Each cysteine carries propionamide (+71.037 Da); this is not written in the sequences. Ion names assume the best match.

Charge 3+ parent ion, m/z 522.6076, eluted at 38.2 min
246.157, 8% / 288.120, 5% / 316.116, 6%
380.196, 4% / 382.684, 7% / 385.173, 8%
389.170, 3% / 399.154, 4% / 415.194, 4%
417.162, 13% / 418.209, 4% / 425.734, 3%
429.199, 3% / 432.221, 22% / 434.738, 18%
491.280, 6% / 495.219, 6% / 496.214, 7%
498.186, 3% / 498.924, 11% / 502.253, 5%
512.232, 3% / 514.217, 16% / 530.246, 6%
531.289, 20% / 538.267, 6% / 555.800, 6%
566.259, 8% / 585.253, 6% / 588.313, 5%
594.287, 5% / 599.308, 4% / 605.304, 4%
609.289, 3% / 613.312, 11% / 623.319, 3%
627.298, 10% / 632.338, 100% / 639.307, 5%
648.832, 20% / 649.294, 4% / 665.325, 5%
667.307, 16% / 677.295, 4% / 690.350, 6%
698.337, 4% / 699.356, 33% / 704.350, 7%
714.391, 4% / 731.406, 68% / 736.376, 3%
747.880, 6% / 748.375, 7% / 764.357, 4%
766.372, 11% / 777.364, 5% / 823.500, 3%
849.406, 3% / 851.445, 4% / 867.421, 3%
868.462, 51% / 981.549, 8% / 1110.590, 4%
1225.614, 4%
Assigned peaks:
- 246.157: y(2)
- 288.120: internal-TAD
- 316.116: internal-ADE
- 380.196: internal-EIH
- 385.173: internal-PTAD
- 415.194: y(4)-NH3
- 417.162: internal-TADE
- 425.734: y(8)-H2O++
- 429.199: internal-ADEI
- 432.221: y(4)
- 434.738: y(8)++
- 491.280: y(9)++
- 495.219: internal-DEIH
- 498.924: y(14)+++
- 514.217: internal-PTADE
- 531.289: y(5)
- 555.800: y(10)++
- 585.253: b(6)
- 613.312: y(11)++
- 627.298: internal-PTADEI
- 632.338: y(6)
- 648.832: y(12)++
- 690.350: y(13)-H2O++
- 698.337: b(7)
- 699.356: y(13)++
- 731.406: y(7)
- 747.880: y(14)++
- 748.375: y(14)++ iso1
- 851.445: y(8)-NH3
- 868.462: y(8)
- 981.549: y(9)
- 1110.590: y(10)
- 1225.614: y(11)
Best hit: APTADEIHVTVGEAR
Reliability: 99%
Modified residues: none
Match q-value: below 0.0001
Protein match: Protein kinase C gamma type (PRKCG, P05129)
Organism: Homo sapiens
Measured neutral mass: 1564.801 Da
Residues whose order the peaks leave open: G12-E13, A14-R15

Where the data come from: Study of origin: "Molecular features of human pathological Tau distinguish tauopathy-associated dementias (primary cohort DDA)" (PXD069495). The analysed material came from Homo sapiens. Sample conditions: material: cerebral cortex; clinical group: chronic traumatic encephalopathy; extract: sarkosyl-insoluble fraction. The proteins had been digested by trypsin. Instrument | timsTOF Pro.